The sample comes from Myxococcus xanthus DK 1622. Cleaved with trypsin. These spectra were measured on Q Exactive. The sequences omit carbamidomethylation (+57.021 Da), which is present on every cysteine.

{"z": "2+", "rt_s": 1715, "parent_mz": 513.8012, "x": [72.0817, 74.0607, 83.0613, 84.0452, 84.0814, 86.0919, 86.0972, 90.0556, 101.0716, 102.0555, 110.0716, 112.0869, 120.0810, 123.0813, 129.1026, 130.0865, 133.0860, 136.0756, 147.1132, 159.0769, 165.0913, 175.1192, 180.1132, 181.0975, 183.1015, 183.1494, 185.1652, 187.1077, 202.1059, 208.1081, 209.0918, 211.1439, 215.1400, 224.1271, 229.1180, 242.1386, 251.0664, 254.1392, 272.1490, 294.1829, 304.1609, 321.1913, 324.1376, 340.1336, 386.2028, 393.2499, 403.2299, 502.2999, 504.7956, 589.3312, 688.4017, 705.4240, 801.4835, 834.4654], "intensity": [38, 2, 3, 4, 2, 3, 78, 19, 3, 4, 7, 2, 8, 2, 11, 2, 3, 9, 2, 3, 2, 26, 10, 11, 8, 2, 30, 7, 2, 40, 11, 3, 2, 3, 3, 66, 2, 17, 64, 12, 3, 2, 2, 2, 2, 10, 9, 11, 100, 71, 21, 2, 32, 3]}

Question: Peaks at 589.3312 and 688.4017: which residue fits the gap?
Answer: Gap 99.0705: valine (V), residue mass 99.0684.

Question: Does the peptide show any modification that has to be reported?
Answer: Nope.

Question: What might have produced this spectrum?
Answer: QPLVSVVER
P(correct): 99%

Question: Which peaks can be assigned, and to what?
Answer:
mz,ion
175.12,y1
304.16,y2
403.23,y3
502.30,y4
589.33,y5
688.40,y6
801.48,y7
386.20,y3-NH3
208.11,b2-H2O
209.09,b2-NH3
321.19,b3-H2O
705.42,b7-H2O
834.47,b8-H2O
101.07,a1
504.80,p-H2O 2+
183.15,int. PL-CO
187.11,int. VS
211.14,int. PL
229.12,int. VE
72.08,V immonium
84.05,E-H2O immonium
86.10,L/I immonium
102.06,E immonium
112.09,R-NH3 immonium